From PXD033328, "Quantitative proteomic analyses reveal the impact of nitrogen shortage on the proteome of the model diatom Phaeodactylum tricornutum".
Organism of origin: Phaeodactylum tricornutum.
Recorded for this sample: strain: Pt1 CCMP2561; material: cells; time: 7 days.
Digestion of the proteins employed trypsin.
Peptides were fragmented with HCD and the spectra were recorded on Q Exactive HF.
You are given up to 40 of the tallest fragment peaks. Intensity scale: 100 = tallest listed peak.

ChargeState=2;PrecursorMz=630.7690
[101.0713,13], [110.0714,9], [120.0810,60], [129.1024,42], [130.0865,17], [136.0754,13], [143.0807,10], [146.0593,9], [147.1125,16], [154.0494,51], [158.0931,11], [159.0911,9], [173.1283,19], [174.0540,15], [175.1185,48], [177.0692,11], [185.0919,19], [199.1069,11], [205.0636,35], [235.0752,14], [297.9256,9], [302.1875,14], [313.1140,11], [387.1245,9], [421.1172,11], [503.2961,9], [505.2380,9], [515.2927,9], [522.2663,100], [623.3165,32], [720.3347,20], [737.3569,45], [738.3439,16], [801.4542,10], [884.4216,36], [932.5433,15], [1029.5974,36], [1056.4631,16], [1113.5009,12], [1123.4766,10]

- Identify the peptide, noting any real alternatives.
  M(ox)GGDFNTPSYR
Certainty: very strong

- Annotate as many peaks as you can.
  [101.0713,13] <unassigned>, [110.0714,9] <unassigned>, [120.0810,60] <F immonium>, [129.1024,42] <unassigned>, [130.0865,17] <unassigned>, [136.0754,13] <Y immonium>, [143.0807,10] <unassigned>, [146.0593,9] <unassigned>, [147.1125,16] <unassigned>, [154.0494,51] <unassigned>, [158.0931,11] <y1-NH3>, [159.0911,9] <unassigned>, [173.1283,19] <unassigned>, [174.0540,15] <unassigned>, [175.1185,48] <y1>, [177.0692,11] <a2>, [185.0919,19] <internal-PS>, [199.1069,11] <internal-TP>, [205.0636,35] <b2>, [235.0752,14] <unassigned>, [297.9256,9] <unassigned>, [302.1875,14] <unassigned>, [313.1140,11] <b4-CH4SO>, [387.1245,9] <unassigned>, [421.1172,11] <unassigned>, [503.2961,9] <unassigned>, [505.2380,9] <y4-NH3>, [515.2927,9] <unassigned>, [522.2663,100] <y4>, [623.3165,32] <y5>, [720.3347,20] <y6-NH3>, [737.3569,45] <y6>, [738.3439,16] <unassigned>, [801.4542,10] <unassigned>, [884.4216,36] <y7>, [932.5433,15] <unassigned>, [1029.5974,36] <unassigned>, [1056.4631,16] <y9>, [1113.5009,12] <y10>, [1123.4766,10] <unassigned>

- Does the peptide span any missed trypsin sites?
  No, none.